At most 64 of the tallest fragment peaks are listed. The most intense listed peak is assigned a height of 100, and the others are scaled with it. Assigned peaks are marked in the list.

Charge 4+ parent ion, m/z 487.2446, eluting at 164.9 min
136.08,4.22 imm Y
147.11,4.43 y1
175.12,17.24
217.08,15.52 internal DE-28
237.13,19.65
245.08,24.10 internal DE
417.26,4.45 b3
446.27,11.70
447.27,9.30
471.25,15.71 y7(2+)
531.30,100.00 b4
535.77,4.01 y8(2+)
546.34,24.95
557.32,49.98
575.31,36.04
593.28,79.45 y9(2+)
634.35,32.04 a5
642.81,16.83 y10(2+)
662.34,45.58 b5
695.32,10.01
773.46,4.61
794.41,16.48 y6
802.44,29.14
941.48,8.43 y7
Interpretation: RFINMVDEFYDRNVK (99%)
Modified residues: none; Molecular formula: C87H132N24O25S; Matched intensity: 64%; Protein's organism: Pseudomonas putida; Neutral mass: 1944.949 Da; Order not shown by the fragments: R1-I3, Y10-V14

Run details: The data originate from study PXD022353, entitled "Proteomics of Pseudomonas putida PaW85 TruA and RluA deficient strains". Species: Pseudomonas putida KT2440. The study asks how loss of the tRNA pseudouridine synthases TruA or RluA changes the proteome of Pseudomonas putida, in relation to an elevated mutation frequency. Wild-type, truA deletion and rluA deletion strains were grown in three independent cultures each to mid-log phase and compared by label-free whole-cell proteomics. Conditions of this sample: strain: PaW85 (KT2440 isogenic); material: whole cells; genotype: wild type; medium: M9 glucose + casamino acids; time: mid-log phase. Proteins were digested with trypsin. The data come from LTQ Orbitrap XL.